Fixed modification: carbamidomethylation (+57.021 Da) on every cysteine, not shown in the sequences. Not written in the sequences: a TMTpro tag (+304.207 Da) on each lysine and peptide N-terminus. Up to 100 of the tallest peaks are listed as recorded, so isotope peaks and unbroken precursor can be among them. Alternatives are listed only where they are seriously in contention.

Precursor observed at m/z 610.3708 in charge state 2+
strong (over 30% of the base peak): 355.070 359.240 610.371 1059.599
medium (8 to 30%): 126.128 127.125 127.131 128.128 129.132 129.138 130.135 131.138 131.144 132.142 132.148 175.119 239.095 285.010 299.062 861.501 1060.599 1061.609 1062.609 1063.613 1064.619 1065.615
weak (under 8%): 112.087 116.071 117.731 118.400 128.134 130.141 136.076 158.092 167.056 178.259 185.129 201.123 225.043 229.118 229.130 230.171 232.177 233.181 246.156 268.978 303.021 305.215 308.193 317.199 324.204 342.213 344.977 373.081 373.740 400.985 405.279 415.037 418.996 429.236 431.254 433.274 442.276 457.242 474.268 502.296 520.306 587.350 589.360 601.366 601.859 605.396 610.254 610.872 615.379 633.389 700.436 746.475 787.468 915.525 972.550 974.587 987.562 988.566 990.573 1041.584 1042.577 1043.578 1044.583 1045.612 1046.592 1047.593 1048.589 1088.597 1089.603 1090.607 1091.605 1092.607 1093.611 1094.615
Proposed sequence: QSLLDLAR
Confidence: very high
PTMs: only the fixed ones | Formula: C47[13C]7H95N13[15N]2O16 | Mass error: +1.1 ppm | Explained intensity: 59% | Backbone bonds with an ion: 7 of 7 | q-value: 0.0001 | Protein: Branched-chain-amino-acid aminotransferase, mitochondrial (Bcat2, O35855) | Location: 300-307
Fragment annotation:
112.09	imm(R-NH3)
126.13	reporter ion
127.13	reporter ion
127.13	reporter ion
128.13	reporter ion
128.13	reporter ion
129.13	reporter ion
129.14	reporter ion
130.14	reporter ion
130.14	reporter ion
131.14	reporter ion
131.14	reporter ion
132.14	reporter ion
132.15	reporter ion
158.09	y(1)-NH3+
175.12	y(1)+
229.13	y(2)-NH3+
246.16	y(2)+
305.22	tag ion
342.21	y(3)-NH3+
359.24	y(3)+
405.28	a(1)+
429.24	internal SLLD
433.27	b(1)+
457.24	y(4)-NH3+
474.27	y(4)+
502.30	b(2)-H2O+
520.31	b(2)+
587.35	y(5)+
601.37	prec-H2O++
601.86	prec-NH3++
605.40	a(3)+
610.37	prec++
610.87	prec++ 13C
615.38	b(3)-H2O+
633.39	b(3)+
700.44	y(6)+
746.48	b(4)+
787.47	y(7)+
861.50	b(5)+
974.59	b(6)+

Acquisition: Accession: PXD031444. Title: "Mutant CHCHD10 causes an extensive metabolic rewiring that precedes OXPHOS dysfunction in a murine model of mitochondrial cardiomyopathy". The sample was prepared from Mus musculus. Proteolysis was carried out with trypsin. Data were collected with HCD fragmentation on Orbitrap Fusion Lumos.